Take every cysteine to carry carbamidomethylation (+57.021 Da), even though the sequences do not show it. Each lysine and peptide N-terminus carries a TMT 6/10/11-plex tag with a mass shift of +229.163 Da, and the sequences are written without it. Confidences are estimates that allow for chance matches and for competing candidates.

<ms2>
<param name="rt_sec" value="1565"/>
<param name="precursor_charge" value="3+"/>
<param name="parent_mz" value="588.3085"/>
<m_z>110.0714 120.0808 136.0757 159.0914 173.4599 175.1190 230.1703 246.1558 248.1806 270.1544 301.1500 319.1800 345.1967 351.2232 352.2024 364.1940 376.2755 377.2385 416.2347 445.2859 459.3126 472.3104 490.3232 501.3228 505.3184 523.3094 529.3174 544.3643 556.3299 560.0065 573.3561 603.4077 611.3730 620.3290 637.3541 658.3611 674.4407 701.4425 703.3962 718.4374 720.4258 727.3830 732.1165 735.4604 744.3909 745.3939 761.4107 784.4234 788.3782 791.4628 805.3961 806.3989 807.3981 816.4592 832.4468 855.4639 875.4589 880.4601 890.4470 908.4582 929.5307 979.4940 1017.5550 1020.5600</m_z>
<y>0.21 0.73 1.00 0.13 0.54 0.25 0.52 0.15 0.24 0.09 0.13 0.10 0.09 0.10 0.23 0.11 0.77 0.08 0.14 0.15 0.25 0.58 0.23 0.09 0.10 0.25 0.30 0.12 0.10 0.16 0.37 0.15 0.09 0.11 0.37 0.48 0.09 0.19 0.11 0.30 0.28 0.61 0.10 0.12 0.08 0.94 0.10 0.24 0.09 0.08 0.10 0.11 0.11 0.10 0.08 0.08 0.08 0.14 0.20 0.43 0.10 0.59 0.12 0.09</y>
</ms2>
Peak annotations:
y1 +K: 376.2755
y2 +M[Oxidation]: 523.3094
y3 +N: 637.3541
y3(2+): 319.1800
y4 +F: 784.4234
y5 +A: 855.4639
b1 +N[Deamidated]: 345.1967
b2 +A: 416.2347
b3 +L: 529.3174
b4 +E: 658.3611
b5 +S: 745.3939
b6 +Y: 908.4582
b7 +A: 979.4940
y2-CH4SO: 459.3126
y3-CH4SO: 573.3561
y3-NH3: 620.3290
y4-CH4SO: 720.4258
y5-CH4SO: 791.4628
b5-H2O: 727.3830
b6-H2O: 890.4470
a3: 501.3228
a6: 880.4601
Imm-F: 120.0808
Imm-Y: 136.0757
whole tag: 230.1703
Leading candidate: N[Deamidated]ALESYAFNM[Oxidation]K 0.99
Modified residues: deamidation on N1 and oxidation on M10 | Calculated monoisotopic mass: 1761.9013 Da | Observed mass: 1761.904 Da | Residues whose order the peaks leave open: none

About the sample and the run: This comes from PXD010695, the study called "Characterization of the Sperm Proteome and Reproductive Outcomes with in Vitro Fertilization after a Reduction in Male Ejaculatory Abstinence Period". The sample derives from Homo sapiens. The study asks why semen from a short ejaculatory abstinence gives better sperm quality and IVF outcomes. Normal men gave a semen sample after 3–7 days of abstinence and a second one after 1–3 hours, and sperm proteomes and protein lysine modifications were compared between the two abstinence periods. The sample: material: sperm from semen; clinical group: normal. Digestion enzyme: trypsin. Spectra were acquired by HCD fragmentation; the instrument was Orbitrap Fusion.